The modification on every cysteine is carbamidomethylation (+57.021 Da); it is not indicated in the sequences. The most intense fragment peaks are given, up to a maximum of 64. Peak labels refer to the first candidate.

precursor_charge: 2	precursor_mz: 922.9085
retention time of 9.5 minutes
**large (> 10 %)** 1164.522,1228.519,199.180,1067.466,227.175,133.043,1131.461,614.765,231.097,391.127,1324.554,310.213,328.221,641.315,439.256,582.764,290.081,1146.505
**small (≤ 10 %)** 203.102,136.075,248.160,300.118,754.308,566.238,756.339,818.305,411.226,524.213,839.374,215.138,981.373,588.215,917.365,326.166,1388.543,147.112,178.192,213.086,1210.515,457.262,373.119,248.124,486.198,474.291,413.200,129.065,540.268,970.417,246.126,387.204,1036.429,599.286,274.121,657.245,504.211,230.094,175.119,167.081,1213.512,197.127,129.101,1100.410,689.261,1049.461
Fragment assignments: y(1) +K at 147.112, y(2) +T at 248.160, y(3) +Y at 411.226, y(4) +E at 540.268, y(5) +T at 641.315, y(6) +D at 756.339, y(9) +PMM[+15.9949] at 1131.461, y(9)++ at 566.238, y(10) +P at 1228.519, y(10)++ at 614.765, y(11) +C at 1388.543, b(2) +LL at 227.175, b(3) +T at 328.221, b(4) +E at 457.262, y(1)-H2O at 129.101, y(7)-CH4SO at 839.374, y(8)-CH4SO at 970.417, y(9)-CH4SO at 1067.466, y(10)-CH4SO at 1164.522, y(10)-H2O at 1210.515, y(10)-CH4SO++ at 582.764, y(11)-CH4SO at 1324.554, b(3)-H2O at 310.213, b(4)-H2O at 439.256, b(5)-H2O at 599.286, a(2) at 199.180, int(LT-H2O) at 197.127, int(TE-CO) at 203.102, int(TE-H2O) at 213.086, int(LT) at 215.138, int(TE) at 231.097, int(EC) at 290.081, int(TEC-H2O) at 373.119, int(TEC) at 391.127, int(LTEC) at 504.211, int(PPMM[+15.9949]D) at 588.215, int(PPMM[+15.9949]DT) at 689.261, immonium C(cam) at 133.043, immonium Y at 136.075
Peptide call: LLTECPPMM[+15.9949]DTEYTK
ID confidence: tentative, 50%
Also possible: LLTECPPM[+15.9949]MDTEYTK [tentative, 45%]
The doubt is over which residue is modified.
Measured neutral mass: 1843.802 Da

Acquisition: Digestion was done with trypsin. Instrument used: Orbitrap Fusion Lumos.